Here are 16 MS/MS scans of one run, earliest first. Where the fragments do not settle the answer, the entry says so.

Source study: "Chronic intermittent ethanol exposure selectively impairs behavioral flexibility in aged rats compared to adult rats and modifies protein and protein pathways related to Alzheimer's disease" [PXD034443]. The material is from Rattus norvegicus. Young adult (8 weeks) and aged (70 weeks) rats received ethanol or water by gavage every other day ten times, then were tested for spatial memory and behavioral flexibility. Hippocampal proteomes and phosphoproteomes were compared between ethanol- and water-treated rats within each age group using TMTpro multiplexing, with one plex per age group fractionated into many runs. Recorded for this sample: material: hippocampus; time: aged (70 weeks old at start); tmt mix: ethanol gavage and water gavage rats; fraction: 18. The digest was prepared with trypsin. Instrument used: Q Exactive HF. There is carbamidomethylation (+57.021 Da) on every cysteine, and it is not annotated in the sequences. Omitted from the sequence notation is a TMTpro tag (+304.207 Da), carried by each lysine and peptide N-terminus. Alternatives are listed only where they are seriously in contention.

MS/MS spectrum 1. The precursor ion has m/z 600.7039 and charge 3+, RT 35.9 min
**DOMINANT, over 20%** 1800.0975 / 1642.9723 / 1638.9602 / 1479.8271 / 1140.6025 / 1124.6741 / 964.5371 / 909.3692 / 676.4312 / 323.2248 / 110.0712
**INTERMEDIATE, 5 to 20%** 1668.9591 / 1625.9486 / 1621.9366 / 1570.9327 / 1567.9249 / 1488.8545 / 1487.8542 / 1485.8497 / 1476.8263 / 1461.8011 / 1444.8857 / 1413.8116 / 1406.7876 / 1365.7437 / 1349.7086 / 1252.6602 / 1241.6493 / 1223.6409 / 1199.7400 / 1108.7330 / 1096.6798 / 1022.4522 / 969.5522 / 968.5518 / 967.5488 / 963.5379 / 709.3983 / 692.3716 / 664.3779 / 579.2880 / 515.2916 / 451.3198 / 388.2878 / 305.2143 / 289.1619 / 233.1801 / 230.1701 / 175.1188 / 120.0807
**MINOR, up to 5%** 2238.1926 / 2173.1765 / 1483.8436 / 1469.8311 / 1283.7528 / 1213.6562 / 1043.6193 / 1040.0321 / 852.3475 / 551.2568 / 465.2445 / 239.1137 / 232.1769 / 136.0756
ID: CNLKPQK
How sure: 70%
Fragment ions:
451.3198,y1
676.4312,y3
1108.7330,y4
465.2445,b1
579.2880,b2
692.3716,b3
1124.6741,b4
664.3779,a3
1096.6798,a4
1800.0975,parent
305.2143,whole tag

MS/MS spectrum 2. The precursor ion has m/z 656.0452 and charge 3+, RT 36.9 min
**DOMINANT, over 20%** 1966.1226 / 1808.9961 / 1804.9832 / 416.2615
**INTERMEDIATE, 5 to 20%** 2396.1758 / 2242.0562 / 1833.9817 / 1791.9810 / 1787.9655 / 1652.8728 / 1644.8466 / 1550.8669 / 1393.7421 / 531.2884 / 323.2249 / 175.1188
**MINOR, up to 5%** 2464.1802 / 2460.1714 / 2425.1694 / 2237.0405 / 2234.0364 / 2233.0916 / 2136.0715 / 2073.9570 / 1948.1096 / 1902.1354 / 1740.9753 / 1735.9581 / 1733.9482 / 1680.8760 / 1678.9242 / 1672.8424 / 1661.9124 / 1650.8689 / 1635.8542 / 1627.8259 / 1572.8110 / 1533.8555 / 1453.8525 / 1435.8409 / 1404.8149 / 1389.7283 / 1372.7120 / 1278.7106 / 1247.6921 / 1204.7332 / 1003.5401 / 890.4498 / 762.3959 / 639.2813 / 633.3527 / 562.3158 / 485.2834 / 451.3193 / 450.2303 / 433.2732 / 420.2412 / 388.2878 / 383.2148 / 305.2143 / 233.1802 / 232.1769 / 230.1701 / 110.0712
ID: QEAEQLKN[Deamidated]QIR
How sure: 99%
Fragment ions:
175.1188,y1
416.2615,y3
531.2884,y4
1204.7332,y7
1404.8149,y9
1533.8555,y10
433.2732,b1
562.3158,b2
633.3527,b3
762.3959,b4
890.4498,b5
1003.5401,b6
1435.8409,b7
1550.8669,b8
1678.9242,b9
1661.9124,b9-NH3
1966.1226,parent
305.2143,whole tag

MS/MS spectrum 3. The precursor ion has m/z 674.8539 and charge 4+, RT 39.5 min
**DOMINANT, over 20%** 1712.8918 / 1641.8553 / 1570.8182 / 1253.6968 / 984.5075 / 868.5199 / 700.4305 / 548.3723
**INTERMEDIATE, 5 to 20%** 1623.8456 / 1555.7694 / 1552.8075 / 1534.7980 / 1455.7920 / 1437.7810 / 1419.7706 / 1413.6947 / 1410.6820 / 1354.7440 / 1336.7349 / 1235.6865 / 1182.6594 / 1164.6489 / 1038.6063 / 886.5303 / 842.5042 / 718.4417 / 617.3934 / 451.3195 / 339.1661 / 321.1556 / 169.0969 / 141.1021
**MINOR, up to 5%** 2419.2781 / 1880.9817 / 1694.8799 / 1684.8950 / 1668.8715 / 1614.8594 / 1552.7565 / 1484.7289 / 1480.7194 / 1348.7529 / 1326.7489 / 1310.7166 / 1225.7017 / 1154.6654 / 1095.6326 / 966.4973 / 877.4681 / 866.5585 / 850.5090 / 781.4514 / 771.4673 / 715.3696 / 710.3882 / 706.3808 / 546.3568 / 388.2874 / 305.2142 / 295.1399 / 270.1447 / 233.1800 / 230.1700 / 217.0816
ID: KEGDGSATTDAAPATS[Phospho]PK
How sure: 99%
Fragment ions:
451.3195,y1
548.3723,y2
715.3696,y3
984.5075,y6
866.5585,b2
1038.6063,b4
1095.6326,b5
1182.6594,b6
1253.6968,b7
1354.7440,b8
1455.7920,b9
1570.8182,b10
1641.8553,b11
1712.8918,b12
1880.9817,b14
617.3934,y3-H3PO4
718.4417,y4-H3PO4
886.5303,y6-H3PO4
966.4973,y6-H2O
1164.6489,b6-H2O
1235.6865,b7-H2O
1336.7349,b8-H2O
1437.7810,b9-H2O
1552.8075,b10-H2O
1623.8456,b11-H2O
1694.8799,b12-H2O
1154.6654,a6
1225.7017,a7
1326.7489,a8
1684.8950,a12
141.1021,AP-CO internal
169.0969,AP internal
217.0816,TD internal
270.1447,PAT internal
305.2142,whole tag

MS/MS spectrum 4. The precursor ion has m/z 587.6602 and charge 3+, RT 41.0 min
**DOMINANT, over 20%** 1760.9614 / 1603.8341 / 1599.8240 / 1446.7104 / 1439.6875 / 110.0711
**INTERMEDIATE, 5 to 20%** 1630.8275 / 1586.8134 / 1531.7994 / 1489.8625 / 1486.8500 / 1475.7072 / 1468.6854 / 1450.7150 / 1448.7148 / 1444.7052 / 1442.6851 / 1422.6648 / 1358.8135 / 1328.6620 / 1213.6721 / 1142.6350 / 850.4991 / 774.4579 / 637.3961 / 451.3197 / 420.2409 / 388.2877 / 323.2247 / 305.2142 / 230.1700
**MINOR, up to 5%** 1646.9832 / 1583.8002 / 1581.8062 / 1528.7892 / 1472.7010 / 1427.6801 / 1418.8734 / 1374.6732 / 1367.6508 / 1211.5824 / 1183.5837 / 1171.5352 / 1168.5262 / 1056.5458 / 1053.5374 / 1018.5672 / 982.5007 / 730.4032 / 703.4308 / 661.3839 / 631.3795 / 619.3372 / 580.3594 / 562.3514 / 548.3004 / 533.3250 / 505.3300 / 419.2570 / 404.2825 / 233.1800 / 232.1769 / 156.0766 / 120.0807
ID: NEAPVASESVK and a sodium ion in place of a proton (+21.982 Da), position not fixed by the fragments
How sure: 35%
Fragment ions:
451.3197,y1
1142.6350,y8
1213.6721,y9
419.2570,b1
548.3004,b2
619.3372,b3
1211.5824,b9
1183.5837,a9
1760.9614,parent
305.2142,whole tag

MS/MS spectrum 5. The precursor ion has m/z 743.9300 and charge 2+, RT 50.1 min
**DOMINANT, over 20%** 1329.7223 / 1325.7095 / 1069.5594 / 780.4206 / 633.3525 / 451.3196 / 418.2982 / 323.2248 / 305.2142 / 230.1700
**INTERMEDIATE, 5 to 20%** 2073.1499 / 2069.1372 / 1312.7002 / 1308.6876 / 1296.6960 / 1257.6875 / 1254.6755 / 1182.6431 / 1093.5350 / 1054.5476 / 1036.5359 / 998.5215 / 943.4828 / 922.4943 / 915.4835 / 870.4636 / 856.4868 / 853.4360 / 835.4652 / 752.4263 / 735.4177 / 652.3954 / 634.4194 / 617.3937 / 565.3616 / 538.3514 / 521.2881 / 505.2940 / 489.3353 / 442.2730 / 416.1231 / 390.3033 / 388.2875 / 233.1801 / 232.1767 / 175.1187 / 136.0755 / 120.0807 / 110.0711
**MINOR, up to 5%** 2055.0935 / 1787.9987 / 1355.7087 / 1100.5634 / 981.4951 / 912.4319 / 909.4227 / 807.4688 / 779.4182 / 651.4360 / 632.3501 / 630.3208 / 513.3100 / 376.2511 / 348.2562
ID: LAQW[Dioxidation]SNK
How sure: 90%
Fragment ions:
451.3196,y1
565.3616,y2
652.3954,y3
870.4636,y4
998.5215,y5
1069.5594,y6
418.2982,b1
489.3353,b2
617.3937,b3
835.4652,b4
922.4943,b5
1036.5359,b6
853.4360,y4-NH3
981.4951,y5-NH3
390.3033,a1
807.4688,a4
735.4177,parent-NH3^2
305.2142,whole tag

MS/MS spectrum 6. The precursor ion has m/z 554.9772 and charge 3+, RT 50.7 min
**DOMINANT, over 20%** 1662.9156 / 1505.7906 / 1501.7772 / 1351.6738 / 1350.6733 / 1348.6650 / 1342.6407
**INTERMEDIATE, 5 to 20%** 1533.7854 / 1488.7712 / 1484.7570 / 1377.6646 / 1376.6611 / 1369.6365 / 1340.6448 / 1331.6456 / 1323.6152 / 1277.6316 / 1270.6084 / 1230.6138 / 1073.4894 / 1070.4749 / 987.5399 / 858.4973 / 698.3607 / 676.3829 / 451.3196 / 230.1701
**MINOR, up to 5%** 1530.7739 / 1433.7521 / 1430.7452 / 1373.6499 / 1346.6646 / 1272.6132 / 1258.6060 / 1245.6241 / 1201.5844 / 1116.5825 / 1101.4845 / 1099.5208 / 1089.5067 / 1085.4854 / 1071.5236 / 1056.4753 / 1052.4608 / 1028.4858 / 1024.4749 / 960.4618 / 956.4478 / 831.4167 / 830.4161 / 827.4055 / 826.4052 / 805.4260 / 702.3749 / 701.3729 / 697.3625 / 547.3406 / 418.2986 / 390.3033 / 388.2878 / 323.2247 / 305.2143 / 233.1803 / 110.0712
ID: LEEEGQSLK with a sodium ion in place of a proton (+21.982 Da); the site is not settled
How sure: 40%
Fragment ions:
451.3196,y1
987.5399,y6
1116.5825,y7
1245.6241,y8
418.2986,b1
547.3406,b2
676.3829,b3
827.4055,b4
1099.5208,b7
390.3033,a1
1071.5236,a7
1662.9156,parent
305.2143,whole tag

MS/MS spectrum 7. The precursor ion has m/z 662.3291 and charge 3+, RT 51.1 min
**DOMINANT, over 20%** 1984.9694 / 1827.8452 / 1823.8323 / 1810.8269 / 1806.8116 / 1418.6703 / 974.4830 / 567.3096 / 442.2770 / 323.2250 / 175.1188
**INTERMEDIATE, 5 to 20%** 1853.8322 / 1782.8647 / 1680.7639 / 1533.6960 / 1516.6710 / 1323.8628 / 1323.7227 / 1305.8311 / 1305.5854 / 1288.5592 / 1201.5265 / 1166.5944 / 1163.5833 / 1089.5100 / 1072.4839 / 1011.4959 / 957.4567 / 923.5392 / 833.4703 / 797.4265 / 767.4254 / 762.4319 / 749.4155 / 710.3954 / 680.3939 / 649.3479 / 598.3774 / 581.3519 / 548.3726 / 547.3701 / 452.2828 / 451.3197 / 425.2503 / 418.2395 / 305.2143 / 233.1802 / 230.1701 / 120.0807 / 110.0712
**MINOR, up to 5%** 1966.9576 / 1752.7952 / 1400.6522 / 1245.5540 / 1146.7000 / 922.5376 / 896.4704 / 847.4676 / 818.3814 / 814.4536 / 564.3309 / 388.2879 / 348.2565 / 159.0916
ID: FDLSEN[Deamidated]CSERPGLR
How sure: 99%
Fragment ions:
175.1188,y1
442.2770,y4
598.3774,y5
814.4536,y7
974.4830,y8
1089.5100,y9
1305.5854,y11
1418.6703,y12
1533.6960,y13
452.2828,b1
567.3096,b2
680.3939,b3
767.4254,b4
896.4704,b5
1011.4959,b6
425.2503,y4-NH3
581.3519,y5-NH3
710.3954,y6-NH3
797.4265,y7-NH3
957.4567,y8-NH3
1072.4839,y9-NH3
1201.5265,y10-NH3
1288.5592,y11-NH3
1400.6522,y12-H2O
1516.6710,y13-NH3
749.4155,b4-H2O
1680.7639,b12-NH3
1984.9694,parent
120.0807,imm(F)
305.2143,whole tag

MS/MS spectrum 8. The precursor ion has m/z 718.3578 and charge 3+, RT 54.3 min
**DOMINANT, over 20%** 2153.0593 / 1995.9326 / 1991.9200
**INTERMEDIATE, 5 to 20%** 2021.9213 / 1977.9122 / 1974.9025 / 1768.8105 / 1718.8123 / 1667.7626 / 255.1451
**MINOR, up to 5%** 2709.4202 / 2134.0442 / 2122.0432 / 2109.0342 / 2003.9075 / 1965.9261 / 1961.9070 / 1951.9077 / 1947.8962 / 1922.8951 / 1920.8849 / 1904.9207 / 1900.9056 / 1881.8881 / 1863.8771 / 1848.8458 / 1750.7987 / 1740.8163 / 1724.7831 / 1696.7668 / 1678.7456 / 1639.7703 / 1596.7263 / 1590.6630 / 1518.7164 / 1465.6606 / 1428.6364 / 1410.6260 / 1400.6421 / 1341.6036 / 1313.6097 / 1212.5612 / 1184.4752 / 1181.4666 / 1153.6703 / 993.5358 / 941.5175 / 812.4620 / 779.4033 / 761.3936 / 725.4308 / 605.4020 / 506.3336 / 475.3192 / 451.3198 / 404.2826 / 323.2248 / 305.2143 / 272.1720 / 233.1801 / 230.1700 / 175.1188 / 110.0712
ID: GLCSGPGAGEESPAATLPR + a sodium ion in place of a proton (+21.982 Da) (site open)
How sure: 40%
Fragment ions:
175.1188,y1
272.1720,y2
725.4308,y7
812.4620,y8
1518.7164,y16
1678.7456,y17
475.3192,b2
779.4033,b5
1212.5612,b10
1341.6036,b11
1428.6364,b12
1596.7263,b14
1667.7626,b15
1768.8105,b16
1881.8881,b17
255.1451,y2-NH3
761.3936,b5-H2O
1410.6260,b12-H2O
1750.7987,b16-H2O
1863.8771,b17-H2O
1313.6097,a11
1400.6421,a12
1639.7703,a15
1740.8163,a16
2153.0593,parent
305.2143,whole tag

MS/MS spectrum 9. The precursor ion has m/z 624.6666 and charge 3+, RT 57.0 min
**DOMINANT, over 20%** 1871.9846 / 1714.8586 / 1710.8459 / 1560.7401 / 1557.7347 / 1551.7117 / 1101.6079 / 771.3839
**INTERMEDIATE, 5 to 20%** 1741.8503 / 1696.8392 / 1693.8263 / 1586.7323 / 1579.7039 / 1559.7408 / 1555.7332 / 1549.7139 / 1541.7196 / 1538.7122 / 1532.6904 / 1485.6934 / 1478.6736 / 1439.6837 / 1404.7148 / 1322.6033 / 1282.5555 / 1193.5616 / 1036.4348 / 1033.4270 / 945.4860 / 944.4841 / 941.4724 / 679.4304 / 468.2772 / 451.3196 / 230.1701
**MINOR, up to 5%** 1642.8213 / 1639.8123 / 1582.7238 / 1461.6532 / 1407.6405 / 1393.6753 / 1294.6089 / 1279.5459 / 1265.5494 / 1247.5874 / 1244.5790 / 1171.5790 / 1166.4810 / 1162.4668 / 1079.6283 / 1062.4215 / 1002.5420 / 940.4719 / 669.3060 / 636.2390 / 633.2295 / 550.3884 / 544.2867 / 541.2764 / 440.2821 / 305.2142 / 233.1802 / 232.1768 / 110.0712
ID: YSTDVSVDEVK and a sodium ion in place of a proton (+21.982 Da), position not fixed by the fragments
How sure: 40%
Fragment ions:
451.3196,y1
550.3884,y2
679.4304,y3
1002.5420,y6
1101.6079,y7
1404.7148,y10
468.2772,b1
771.3839,b4
1193.5616,b8
1322.6033,b9
440.2821,a1
1294.6089,a9
1871.9846,parent
305.2142,whole tag

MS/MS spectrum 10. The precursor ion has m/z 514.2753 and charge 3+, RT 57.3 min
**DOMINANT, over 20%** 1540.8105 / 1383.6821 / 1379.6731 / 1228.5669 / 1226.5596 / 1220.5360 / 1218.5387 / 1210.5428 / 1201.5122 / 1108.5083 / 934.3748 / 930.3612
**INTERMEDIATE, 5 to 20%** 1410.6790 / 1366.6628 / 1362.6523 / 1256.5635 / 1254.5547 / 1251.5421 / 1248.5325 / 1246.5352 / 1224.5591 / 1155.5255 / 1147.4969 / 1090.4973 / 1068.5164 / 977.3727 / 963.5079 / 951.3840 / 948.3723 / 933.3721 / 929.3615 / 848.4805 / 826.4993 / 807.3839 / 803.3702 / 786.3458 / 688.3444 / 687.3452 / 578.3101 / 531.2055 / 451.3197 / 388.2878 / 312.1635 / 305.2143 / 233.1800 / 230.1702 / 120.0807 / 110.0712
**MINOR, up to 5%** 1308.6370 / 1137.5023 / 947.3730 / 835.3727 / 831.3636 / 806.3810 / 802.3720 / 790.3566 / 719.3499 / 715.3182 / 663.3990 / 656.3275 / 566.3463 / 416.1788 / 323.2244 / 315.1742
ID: SADDFIDK and a sodium ion in place of a proton (+21.982 Da), position not fixed by the fragments
How sure: 40%
Fragment ions:
451.3197,y1
566.3463,y2
826.4993,y4
963.5079,y5
578.3101,b3
715.3182,b4
1090.4973,b7
1540.8105,parent
120.0807,imm(F)
305.2143,whole tag

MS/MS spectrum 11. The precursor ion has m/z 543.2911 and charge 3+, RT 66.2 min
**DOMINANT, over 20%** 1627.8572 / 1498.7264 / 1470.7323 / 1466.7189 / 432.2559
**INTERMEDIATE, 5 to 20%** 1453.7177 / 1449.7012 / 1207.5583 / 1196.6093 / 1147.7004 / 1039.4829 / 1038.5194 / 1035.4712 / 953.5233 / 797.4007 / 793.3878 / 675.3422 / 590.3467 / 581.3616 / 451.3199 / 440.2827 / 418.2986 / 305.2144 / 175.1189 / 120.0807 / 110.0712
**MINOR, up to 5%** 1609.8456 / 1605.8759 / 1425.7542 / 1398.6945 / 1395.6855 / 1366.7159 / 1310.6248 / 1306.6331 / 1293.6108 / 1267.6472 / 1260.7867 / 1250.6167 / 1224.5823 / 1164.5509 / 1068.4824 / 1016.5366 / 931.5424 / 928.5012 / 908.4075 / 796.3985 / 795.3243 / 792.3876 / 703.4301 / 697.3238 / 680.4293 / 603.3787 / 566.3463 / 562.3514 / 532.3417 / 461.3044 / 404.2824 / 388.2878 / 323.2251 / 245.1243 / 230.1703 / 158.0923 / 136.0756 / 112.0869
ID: VGELLDQDAVSR with a sodium ion in place of a proton (+21.982 Da); the site is not settled
How sure: 90%
Fragment ions:
175.1189,y1
432.2559,y4
675.3422,y6
1038.5194,y9
1224.5823,y11
404.2824,b1
461.3044,b2
590.3467,b3
703.4301,b4
953.5233,b6
1196.6093,b8
1267.6472,b9
1366.7159,b10
158.0923,y1-NH3
245.1243,y2-NH3
795.3243,y7-NH3
908.4075,y8-NH3
1207.5583,y11-NH3
1250.6167,b9-NH3
562.3514,a3
1627.8572,parent
112.0869,imm(R-NH3)
305.2144,whole tag

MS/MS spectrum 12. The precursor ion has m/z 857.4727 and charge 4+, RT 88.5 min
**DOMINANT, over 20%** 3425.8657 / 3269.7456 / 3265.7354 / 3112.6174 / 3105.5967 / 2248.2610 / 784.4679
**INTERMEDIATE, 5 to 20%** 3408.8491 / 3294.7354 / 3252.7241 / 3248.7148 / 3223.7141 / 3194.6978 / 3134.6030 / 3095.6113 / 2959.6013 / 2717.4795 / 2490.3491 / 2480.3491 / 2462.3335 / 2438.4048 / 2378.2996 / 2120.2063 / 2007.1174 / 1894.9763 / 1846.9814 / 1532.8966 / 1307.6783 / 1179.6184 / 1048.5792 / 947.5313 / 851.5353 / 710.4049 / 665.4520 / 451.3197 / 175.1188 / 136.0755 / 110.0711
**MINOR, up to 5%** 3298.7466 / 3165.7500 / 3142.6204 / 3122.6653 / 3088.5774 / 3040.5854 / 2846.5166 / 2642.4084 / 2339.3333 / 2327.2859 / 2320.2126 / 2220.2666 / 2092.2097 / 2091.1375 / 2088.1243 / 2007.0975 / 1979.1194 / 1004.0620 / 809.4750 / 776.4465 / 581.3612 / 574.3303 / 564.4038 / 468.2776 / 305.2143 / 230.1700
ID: no reliable match

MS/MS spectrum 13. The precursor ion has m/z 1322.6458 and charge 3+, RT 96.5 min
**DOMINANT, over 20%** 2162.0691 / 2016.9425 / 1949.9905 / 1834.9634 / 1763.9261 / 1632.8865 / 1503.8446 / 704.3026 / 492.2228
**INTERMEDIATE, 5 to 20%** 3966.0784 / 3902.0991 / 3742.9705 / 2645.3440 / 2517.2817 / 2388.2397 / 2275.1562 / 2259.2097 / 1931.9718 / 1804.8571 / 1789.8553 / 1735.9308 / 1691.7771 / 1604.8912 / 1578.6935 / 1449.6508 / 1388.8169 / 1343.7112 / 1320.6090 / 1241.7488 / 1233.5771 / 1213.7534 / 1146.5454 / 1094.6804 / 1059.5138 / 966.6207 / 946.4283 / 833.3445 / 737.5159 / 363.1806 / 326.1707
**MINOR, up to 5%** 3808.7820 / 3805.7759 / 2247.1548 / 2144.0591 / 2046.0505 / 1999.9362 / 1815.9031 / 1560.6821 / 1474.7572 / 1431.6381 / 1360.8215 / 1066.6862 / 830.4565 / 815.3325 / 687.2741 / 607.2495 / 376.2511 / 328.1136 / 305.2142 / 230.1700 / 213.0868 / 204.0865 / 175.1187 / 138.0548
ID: KTQQFFDEMADPDLLEESSSLLEPN[Deamidated]EMGR
How sure: 99%
Fragment ions:
175.1187,y1
363.1806,y3
492.2228,y4
607.2495,y5
704.3026,y6
833.3445,y7
946.4283,y8
1059.5138,y9
1146.5454,y10
1233.5771,y11
1320.6090,y12
1449.6508,y13
1578.6935,y14
1691.7771,y15
1804.8571,y16
2016.9425,y18
737.5159,b1
966.6207,b3
1094.6804,b4
1241.7488,b5
1388.8169,b6
1503.8446,b7
1632.8865,b8
1763.9261,b9
1834.9634,b10
1949.9905,b11
2162.0691,b13
2275.1562,b14
2388.2397,b15
2517.2817,b16
687.2741,y6-NH3
815.3325,y7-H2O
1431.6381,y13-H2O
1560.6821,y14-H2O
1931.9718,b11-H2O
2144.0591,b13-H2O
1066.6862,a4
1213.7534,a5
1360.8215,a6
1604.8912,a8
1735.9308,a9
2247.1548,a14
213.0868,DP internal
326.1707,PDL internal
328.1136,DPD internal
305.2142,whole tag

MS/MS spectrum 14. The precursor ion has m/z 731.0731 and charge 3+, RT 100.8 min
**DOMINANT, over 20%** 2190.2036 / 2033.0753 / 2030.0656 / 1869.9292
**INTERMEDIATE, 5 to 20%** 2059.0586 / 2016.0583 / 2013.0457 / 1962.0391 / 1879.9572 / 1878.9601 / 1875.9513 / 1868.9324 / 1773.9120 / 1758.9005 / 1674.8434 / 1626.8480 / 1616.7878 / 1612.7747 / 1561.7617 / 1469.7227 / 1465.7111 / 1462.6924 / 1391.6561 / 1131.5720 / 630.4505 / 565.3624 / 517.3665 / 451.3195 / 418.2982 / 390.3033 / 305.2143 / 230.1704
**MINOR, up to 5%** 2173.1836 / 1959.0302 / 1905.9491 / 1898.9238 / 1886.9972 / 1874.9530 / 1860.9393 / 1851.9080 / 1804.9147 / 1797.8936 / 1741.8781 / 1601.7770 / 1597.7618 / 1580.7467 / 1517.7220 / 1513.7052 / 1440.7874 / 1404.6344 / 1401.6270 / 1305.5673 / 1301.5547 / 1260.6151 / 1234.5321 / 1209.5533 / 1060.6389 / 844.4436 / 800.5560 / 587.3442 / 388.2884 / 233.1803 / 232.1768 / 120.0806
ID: unassigned

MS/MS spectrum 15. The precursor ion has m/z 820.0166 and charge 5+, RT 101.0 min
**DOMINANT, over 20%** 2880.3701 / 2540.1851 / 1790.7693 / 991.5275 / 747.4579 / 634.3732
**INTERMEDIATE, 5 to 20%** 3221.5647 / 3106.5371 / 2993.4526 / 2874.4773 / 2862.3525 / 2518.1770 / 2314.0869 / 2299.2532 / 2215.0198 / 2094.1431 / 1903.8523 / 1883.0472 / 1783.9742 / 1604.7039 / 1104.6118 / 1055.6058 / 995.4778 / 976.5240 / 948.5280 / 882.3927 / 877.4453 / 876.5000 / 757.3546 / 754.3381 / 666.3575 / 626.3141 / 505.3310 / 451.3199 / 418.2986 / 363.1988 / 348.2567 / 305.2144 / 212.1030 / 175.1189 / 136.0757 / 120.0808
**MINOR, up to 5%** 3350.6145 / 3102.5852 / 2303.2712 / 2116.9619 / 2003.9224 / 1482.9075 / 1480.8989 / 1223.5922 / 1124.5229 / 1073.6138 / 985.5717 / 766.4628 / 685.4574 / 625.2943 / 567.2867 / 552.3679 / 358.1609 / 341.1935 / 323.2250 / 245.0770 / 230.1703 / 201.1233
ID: LSELEDLLPSRPEVPNVIGETEEVELQEFDSTR with a sodium ion in place of a proton (+21.982 Da) (unlocalised)
How sure: 90%
Fragment ions:
175.1189,y1
363.1988,y3
625.2943,y5
754.3381,y6
882.3927,y7
995.4778,y8
1124.5229,y9
1223.5922,y10
1604.7039,y13
1790.7693,y15
1903.8523,y16
2116.9619,y18
418.2986,b1
505.3310,b2
634.3732,b3
747.4579,b4
876.5000,b5
991.5275,b6
1104.6118,b7
1783.9742,b13
1883.0472,b14
2094.1431,b16
2862.3525,y25-NH3
212.1030,PN internal
245.0770,ED internal
341.1935,PSR internal
358.1609,LED internal
567.2867,PSRPE internal
666.3575,PSRPEV internal
120.0808,imm(F)
305.2144,whole tag

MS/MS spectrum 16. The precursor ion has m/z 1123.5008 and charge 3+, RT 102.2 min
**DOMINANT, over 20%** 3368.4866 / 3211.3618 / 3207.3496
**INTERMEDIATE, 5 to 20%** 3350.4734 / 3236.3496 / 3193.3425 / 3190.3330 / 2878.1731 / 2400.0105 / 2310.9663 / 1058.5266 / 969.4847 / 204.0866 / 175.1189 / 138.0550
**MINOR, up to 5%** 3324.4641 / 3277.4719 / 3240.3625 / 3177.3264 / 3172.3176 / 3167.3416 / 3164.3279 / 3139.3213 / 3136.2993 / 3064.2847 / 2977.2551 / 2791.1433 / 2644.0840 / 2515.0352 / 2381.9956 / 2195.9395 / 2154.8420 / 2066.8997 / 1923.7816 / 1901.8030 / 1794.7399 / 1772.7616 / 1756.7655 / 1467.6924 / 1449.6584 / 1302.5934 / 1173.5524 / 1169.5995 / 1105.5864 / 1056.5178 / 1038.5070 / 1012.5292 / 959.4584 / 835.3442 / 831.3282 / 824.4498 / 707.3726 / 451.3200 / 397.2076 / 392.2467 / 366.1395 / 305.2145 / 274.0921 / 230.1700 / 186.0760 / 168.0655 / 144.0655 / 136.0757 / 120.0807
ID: SVSFEDSLFEECYFEDVTSSNTFFR, carrying a sodium ion in place of a proton (+21.982 Da) at an undetermined site
How sure: 90%
Fragment ions:
175.1189,y1
959.4584,y8
1058.5266,y9
1173.5524,y10
1302.5934,y11
1449.6584,y12
1772.7616,y14
1923.7816,y15
2400.0105,y19
2515.0352,y20
2644.0840,y21
2791.1433,y22
2878.1731,y23
2977.2551,y24
392.2467,b1
969.4847,b6
1056.5178,b7
1169.5995,b8
1756.7655,b12
2066.8997,b14
2195.9395,b15
2310.9663,b16
2381.9956,y19-H2O
1038.5070,b7-H2O
1901.8030,b13-H2O
3177.3264,b24-NH3
3368.4866,parent
120.0807,imm(F)
136.0757,imm(Y)
305.2145,whole tag